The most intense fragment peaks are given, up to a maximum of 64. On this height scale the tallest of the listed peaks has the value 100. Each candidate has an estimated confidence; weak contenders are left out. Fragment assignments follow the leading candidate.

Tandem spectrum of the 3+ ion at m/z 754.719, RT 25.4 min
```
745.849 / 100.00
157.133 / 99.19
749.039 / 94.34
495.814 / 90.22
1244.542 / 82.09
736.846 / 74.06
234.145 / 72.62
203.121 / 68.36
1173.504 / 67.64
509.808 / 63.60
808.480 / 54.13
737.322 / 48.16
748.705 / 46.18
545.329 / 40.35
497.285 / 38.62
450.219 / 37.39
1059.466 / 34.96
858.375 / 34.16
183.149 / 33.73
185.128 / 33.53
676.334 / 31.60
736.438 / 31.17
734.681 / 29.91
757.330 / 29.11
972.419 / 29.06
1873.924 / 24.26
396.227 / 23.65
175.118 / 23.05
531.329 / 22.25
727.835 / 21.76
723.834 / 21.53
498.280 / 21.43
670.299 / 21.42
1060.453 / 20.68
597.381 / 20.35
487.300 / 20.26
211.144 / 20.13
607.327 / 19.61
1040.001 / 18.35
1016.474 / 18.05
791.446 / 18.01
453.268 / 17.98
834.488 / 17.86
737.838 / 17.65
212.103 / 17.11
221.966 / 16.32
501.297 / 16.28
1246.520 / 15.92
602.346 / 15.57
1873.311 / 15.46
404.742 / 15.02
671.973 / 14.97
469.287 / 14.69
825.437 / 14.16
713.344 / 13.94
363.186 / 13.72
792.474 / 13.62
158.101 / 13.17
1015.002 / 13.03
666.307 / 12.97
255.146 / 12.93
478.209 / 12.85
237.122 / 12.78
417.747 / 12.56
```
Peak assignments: a2 (157.133); internal PL-CO (183.149); b2 (185.128); internal PL (211.144); internal PN (212.103); y2 (234.145); y3 (363.186); b7-NH3++ (396.227); b7++ (404.742); y4 (450.219); b8++ (453.268); b4 (469.287); y9-NH3++ (478.209); b9-NH3++ (501.297); b9++ (509.808); b10++ (545.329); b5 (597.381); b11++ (602.346); y6 (670.299); y14++ (727.835); parent-H2O+++ (748.705); parent-NH3+++ (749.039); y7 (757.330); b7-NH3 (791.446); b7 (808.480); b16++ (825.437); y8 (858.375); y9 (972.419); b19++ (1015.002); y10 (1059.466); y11 (1173.504); y12 (1244.542)
Sequence: AIQRKPNPLANSNTSGYSESK
ID confidence: 99%
Other possibilities: none
Modified residues: none
Bonds covered: 16 of 20
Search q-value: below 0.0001
Organism: Homo sapiens
Order not fixed by the main ion series: A1-I2, Q3-R4, P6-N7, S20-K21

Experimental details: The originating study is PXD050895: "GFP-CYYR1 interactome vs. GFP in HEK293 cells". The biological source of the sample is Homo sapiens. Recorded for this sample: strain: HEK293; material: cell lysate; extract: GFP-Trap affinity pull-down. Proteins were proteolysed with trypsin. Mass spectrometer: Q Exactive HF-X. Fragmentation method: HCD.